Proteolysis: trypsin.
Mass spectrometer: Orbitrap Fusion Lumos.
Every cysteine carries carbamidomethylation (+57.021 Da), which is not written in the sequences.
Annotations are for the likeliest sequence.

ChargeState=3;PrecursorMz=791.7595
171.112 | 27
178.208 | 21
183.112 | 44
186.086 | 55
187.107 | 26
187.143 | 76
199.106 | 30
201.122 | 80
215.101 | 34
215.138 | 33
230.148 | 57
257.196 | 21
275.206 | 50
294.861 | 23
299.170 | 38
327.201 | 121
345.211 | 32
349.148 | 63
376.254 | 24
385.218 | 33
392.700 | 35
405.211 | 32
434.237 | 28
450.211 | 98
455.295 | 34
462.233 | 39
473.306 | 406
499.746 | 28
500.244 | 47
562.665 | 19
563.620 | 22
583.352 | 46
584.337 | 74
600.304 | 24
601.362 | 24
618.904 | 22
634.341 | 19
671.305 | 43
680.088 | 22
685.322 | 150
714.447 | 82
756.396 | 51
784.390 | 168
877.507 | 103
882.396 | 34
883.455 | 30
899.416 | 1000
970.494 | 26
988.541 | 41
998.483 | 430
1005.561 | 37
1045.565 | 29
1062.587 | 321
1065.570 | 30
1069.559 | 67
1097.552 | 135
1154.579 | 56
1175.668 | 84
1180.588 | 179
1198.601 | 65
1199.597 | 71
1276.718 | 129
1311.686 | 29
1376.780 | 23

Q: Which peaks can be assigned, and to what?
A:
mz,ion
171.112,IG internal
186.086,AN internal
187.107,VD-CO internal
187.143,TI-CO internal
199.106,PT internal
201.122,a2
215.101,VD internal
215.138,TI internal
230.148,TK internal
257.196,y2-H2O
275.206,y2
299.170,IGQ internal
327.201,PTK internal
349.148,GQY internal
376.254,y3
385.218,b3
392.700,b7++
405.211,QYL internal
450.211,b8++
455.295,y4-H2O
462.233,IGQY internal
473.306,y4
499.746,b9++
500.244,b4
583.352,y5-H2O
584.337,y5-NH3
601.362,y5
685.322,b6
714.447,y6
756.396,a7
784.390,b7
877.507,y7
882.396,b8-NH3
899.416,b8
970.494,a9
988.541,y8-NH3
998.483,b9
1005.561,y8
1045.565,y9-NH3
1062.587,y9
1069.559,a10
1097.552,b10
1175.668,y10
1180.588,b11-H2O
1198.601,b11
1199.597,b11 M+1
1276.718,y11
1311.686,b12

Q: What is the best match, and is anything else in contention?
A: DLRDANVDVVTIGQYLQPTKK
Est. probability: 99%

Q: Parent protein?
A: Lipoyl synthase (lipA, A5FNF9), residues 223 to 243.